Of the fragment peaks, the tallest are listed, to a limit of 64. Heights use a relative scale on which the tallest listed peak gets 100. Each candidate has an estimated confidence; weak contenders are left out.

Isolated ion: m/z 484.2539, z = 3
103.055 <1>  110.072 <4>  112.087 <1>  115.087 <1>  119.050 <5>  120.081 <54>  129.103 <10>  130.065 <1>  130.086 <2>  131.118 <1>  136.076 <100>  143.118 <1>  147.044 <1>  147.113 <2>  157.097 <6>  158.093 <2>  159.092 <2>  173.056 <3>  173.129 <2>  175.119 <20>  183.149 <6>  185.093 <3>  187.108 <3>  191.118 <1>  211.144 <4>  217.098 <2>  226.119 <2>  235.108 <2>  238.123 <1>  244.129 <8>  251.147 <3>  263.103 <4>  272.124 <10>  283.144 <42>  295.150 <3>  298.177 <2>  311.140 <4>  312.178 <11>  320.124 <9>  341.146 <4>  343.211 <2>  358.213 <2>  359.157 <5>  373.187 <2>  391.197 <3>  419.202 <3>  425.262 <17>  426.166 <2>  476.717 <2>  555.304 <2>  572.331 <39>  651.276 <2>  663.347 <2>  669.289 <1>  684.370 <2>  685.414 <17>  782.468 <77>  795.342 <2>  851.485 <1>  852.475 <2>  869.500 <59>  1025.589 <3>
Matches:
#1 YFN(+0.98)GVSPLFLHR, probability 0.99
Backbone bonds with an ion: 9 of 11; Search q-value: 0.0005; Source protein: C3H1-type domain-containing protein (Tb11.46.0009, Q386W1); Protein positions: 362-373; Residues whose order the peaks leave open: Y1-F2, G4-V5
Peak annotations: 110.072 -> H immonium | 112.087 -> R-NH3 immonium | 120.081 -> F immonium | 129.103 -> int GV-CO | 136.076 -> Y immonium | 157.097 -> int GV | 158.093 -> y1-NH3 | 173.056 -> int N(+0.98)G | 175.119 -> y1 | 183.149 -> int PL-CO | 185.093 -> int SP | 187.108 -> int VS | 211.144 -> int PL | 226.119 -> int GVS-H2O | 235.108 -> int FN(+0.98)-CO | 244.129 -> int GVS | 263.103 -> int FN(+0.98) | 272.124 -> int N(+0.98)GV | 283.144 -> a2 | 295.150 -> y2-NH3 | 298.177 -> int SPL | 311.140 -> b2 | 312.178 -> y2 | 320.124 -> int FN(+0.98)G | 343.211 -> y5++ | 358.213 -> int PLF | 359.157 -> int N(+0.98)GVS | 425.262 -> y3 | 426.166 -> b3 | 555.304 -> y4-NH3 | 572.331 -> y4 | 651.276 -> b6-H2O | 669.289 -> b6 | 685.414 -> y5 | 782.468 -> y6 | 851.485 -> y7-H2O | 852.475 -> y7-NH3 | 869.500 -> y7 | 1025.589 -> y9

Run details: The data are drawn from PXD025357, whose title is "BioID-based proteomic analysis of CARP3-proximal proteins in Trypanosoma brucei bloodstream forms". Sample origin: Trypanosoma brucei. Conditions of this sample: material: cells; time: bloodstream form. Proteolysis was carried out with trypsin. MS instrument: Q Exactive. Note that fragments of known charge are reported as if singly charged.